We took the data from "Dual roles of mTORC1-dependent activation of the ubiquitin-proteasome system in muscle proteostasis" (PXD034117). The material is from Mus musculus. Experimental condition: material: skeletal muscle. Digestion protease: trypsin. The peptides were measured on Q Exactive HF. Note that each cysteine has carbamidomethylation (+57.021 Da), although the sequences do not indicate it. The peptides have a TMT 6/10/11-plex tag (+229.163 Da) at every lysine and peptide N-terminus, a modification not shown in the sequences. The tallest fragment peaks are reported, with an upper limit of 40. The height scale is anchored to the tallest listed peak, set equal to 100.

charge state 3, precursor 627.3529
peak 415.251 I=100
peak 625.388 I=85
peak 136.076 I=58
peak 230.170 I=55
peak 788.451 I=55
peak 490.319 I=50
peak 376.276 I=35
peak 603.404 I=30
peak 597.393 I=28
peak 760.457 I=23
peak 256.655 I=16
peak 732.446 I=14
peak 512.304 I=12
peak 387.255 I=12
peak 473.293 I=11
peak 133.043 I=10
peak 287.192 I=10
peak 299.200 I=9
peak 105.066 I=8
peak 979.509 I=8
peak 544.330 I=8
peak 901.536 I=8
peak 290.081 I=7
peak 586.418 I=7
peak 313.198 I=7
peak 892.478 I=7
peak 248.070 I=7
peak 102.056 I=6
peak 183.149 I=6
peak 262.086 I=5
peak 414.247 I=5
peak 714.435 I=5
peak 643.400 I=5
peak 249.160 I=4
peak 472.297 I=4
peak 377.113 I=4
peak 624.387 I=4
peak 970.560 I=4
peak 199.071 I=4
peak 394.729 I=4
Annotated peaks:
m/z 376.276: y1+
m/z 490.319: y2+
m/z 603.404: y3+
m/z 732.446: y4+
m/z 892.478: y5+
m/z 979.509: y6+
m/z 287.192: b1+
m/z 415.251: b2+
m/z 512.304: b3+
m/z 625.388: b4+
m/z 788.451: b5+
m/z 901.536: b6+
m/z 473.293: y2-NH3+
m/z 714.435: y4-H2O+
m/z 970.560: b7-H2O+
m/z 387.255: a2+
m/z 597.393: a4+
m/z 760.457: a5+
m/z 248.070: internal-SC
m/z 262.086: internal-CE-CO
m/z 290.081: internal-CE
m/z 377.113: internal-SCE
m/z 102.056: E immonium
m/z 133.043: C(cam) immonium
m/z 136.076: Y immonium
m/z 230.170: cleaved tag
Top hit: GQPLYLSCELNK
Conf.: 99%
Modified residues: only the fixed ones; Elemental formula: C78[13C]8H140N18[15N]2O24S; Calculated mass: 1879.0279 Da; Precursor mass error: +4.8 ppm; Matched intensity: 88%; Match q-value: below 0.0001; Organism: Mus musculus; Neutral mass: 1879.037 Da; Stretches of unproven order: none